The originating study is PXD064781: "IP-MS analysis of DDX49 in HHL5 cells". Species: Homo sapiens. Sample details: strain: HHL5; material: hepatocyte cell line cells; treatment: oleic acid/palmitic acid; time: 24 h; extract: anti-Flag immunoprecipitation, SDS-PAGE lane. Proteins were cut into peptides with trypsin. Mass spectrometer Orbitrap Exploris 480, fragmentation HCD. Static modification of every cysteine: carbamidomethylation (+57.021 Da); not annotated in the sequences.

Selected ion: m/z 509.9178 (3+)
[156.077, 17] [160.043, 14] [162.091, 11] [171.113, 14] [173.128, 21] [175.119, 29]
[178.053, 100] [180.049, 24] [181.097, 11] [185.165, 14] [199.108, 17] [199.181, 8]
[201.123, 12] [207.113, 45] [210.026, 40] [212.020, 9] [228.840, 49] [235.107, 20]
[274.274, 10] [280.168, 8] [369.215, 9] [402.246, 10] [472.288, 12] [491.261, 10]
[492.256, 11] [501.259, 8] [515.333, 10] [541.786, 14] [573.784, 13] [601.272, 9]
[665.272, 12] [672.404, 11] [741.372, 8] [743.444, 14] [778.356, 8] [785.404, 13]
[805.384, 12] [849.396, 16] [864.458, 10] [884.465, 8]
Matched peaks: {"y5": 665.27, "y6": 778.36, "y7": 849.40, "y10++": 573.78, "b2": 235.11, "y5-CH4SO": 601.27, "y8-CH4SO": 884.47, "y10-CH4SO++": 541.79, "a2": 207.11}
Candidate sequences:
- FSFPTVALHSM[Oxidation]M[Oxidation]K, probability 0.90
Molecular formula: C69H106N16O19S2
Theoretical neutral mass: 1526.7262 Da
Mass error: +3.5 ppm
Backbone bonds with an ion: 5 of 12
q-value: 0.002
Protein match: Probable ATP-dependent RNA helicase DDX49 (DDX49, Q9Y6V7)
Location: 271-283
Species: Homo sapiens